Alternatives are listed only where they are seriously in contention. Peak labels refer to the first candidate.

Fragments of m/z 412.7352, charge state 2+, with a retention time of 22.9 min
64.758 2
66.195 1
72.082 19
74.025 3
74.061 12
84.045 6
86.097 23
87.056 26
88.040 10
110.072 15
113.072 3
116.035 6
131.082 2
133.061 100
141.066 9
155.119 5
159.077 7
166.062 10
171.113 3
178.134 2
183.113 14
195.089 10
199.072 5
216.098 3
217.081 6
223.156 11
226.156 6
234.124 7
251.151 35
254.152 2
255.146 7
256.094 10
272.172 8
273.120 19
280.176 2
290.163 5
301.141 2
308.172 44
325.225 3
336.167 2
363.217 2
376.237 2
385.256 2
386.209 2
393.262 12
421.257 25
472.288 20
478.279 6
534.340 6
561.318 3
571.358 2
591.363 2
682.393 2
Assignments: 133.061 [y(1) +N] | 251.151 [b(2) +LH] | 308.172 [b(3) +G] | 421.257 [b(4) +L] | 534.340 [b(5) +I] | 591.363 [b(6) +G] | 116.035 [y(1)-NH3] | 216.098 [y(2)-H2O] | 217.081 [y(2)-NH3] | 273.120 [y(3)-H2O] | 386.209 [y(4)-H2O] | 290.163 [b(3)-H2O] | 223.156 [a(2)] | 280.176 [a(3)] | 393.262 [a(4)] | 131.082 [internal GT-CO] | 141.066 [internal GT-H2O] | 159.077 [internal GT] | 171.113 [internal GL] | 195.089 [internal HG] | 74.061 [imm. T] | 86.097 [imm. L/I] | 87.056 [imm. N] | 110.072 [imm. H]
Likeliest peptide: LHGLIGTN (99%)
Modified residues: none; Elemental formula: C36H61N11O11; Theoretical neutral mass: 823.4552 Da; Precursor error: +0.8 ppm; Bonds covered: 6 of 7; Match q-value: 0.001; From protein: Cyclic di-AMP receptor B (darB, O31698); Observed mass: 823.456 Da; Order not shown by the fragments: L1-H2

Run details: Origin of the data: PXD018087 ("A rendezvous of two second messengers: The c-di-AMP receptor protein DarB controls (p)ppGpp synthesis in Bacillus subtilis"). Organism(s): Bacillus subtilis subsp. subtilis str. 168. The study sought binding partners of the c-di-AMP receptor protein DarB in Bacillus subtilis. His-tagged DarB immobilised on a Ni-NTA column was incubated with B. subtilis crude extract, with an empty vector column as control. In vivo, Strep-tagged DarB or an empty vector was enriched from cells grown at low or high potassium, and co-eluting proteins were identified by LC-MS/MS of gel bands. Experimental condition: strain: 168; material: affinity pull-down eluate; extract: SDS-PAGE gel band, in-gel trypsin digest. Proteins were cut into peptides with trypsin. Fragmentation: HCD.